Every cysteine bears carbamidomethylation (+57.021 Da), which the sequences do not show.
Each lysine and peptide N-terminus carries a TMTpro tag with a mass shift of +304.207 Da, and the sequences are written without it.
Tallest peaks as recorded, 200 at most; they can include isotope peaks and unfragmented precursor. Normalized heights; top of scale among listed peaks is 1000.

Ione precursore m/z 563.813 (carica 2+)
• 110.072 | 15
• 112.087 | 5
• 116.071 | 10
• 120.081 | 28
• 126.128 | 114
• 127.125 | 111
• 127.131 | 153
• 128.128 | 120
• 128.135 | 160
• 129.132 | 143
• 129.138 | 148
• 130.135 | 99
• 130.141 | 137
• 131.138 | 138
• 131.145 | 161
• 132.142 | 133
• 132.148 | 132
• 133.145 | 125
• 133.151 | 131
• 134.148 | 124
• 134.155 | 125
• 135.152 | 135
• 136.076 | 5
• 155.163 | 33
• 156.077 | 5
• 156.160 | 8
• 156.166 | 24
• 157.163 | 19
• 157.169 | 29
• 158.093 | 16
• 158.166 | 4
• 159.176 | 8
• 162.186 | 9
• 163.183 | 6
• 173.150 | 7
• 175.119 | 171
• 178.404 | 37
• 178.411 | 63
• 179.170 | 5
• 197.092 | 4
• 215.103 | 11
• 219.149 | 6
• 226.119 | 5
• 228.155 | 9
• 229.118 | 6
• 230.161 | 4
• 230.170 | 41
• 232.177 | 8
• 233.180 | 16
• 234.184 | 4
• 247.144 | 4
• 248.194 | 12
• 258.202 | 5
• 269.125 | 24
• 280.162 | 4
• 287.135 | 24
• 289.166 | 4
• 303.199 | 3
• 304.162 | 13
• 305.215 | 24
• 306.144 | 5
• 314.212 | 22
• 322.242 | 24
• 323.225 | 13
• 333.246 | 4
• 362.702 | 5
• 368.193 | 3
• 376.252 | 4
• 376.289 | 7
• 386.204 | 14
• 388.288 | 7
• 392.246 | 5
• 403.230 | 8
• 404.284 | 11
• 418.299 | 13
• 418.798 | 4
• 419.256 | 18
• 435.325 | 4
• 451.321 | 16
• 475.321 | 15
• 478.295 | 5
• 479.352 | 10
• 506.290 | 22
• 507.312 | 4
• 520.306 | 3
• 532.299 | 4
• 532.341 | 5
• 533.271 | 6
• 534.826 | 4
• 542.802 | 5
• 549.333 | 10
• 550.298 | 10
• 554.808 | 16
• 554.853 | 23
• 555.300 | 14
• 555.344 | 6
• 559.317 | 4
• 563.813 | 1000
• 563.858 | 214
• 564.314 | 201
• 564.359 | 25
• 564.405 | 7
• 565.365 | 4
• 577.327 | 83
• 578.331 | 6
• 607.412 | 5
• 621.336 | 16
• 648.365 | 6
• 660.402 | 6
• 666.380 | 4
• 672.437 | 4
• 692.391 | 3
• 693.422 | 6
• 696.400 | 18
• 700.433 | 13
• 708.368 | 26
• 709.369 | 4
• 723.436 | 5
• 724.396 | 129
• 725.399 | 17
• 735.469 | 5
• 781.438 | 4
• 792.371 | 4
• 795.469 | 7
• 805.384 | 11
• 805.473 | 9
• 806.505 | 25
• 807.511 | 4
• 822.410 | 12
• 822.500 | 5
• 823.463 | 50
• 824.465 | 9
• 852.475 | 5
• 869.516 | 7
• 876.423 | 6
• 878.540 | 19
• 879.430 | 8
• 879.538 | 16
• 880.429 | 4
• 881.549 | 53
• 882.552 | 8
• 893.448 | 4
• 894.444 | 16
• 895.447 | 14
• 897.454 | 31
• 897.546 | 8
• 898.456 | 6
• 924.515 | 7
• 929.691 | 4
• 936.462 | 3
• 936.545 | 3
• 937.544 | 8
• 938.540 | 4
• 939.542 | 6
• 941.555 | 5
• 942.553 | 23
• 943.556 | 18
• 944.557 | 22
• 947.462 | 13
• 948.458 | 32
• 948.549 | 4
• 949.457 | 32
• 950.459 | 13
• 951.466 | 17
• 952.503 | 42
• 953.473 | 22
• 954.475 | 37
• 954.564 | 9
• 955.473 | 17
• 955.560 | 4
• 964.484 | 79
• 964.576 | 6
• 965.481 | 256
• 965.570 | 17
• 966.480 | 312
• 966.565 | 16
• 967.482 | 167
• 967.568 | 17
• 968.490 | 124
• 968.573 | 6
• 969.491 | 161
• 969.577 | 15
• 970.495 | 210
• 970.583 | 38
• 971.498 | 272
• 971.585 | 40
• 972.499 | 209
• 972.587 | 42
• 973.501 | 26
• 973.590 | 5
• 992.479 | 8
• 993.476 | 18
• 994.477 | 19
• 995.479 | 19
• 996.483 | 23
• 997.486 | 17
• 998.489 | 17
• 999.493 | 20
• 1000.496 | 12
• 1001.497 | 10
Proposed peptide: NSAFVER (almost certain, 99%)
Chemical formula: C43[13C]7H80N12[15N]2O15 | Bonds covered: 6 of 6 | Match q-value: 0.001 | Order not shown by the fragments: none
Ion assignments: 112.087 [imm R-17] | 120.081 [imm F] | 126.128 [reporter] | 127.125 [reporter] | 127.131 [reporter] | 128.128 [reporter] | 128.135 [reporter] | 129.132 [reporter] | 129.138 [reporter] | 130.135 [reporter] | 130.141 [reporter] | 131.138 [reporter] | 131.145 [reporter] | 132.142 [reporter] | 132.148 [reporter] | 133.145 [reporter] | 133.151 [reporter] | 134.148 [reporter] | 134.155 [reporter] | 135.152 [reporter] | 158.093 [y1-17] | 175.119 [y1] | 287.135 [y2-17] | 304.162 [y2] | 305.215 [cleaved tag] | 306.144 [SAF internal] | 386.204 [y3-17] | 403.230 [y3] | 419.256 [b1] | 478.295 [a2] | 506.290 [b2] | 533.271 [y4-17] | 549.333 [a3] | 550.298 [y4] | 554.808 [prec-18(2+)] | 555.300 [prec-17(2+)] | 559.317 [b3-18] | 563.813 [prec(2+)] | 564.314 [prec(2+)+i] | 577.327 [b3] | 578.331 [b3+i] | 621.336 [y5] | 696.400 [a4] | 708.368 [y6] | 709.369 [y6+i] | 724.396 [b4] | 725.399 [b4+i] | 795.469 [a5] | 823.463 [b5] | 824.465 [b5+i] | 924.515 [a6] | 952.503 [b6]

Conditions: Sample origin: Homo sapiens. The enzyme used for digestion was trypsin. The peptide ions were fragmented by HCD; the mass spectrometer was Orbitrap Fusion Lumos.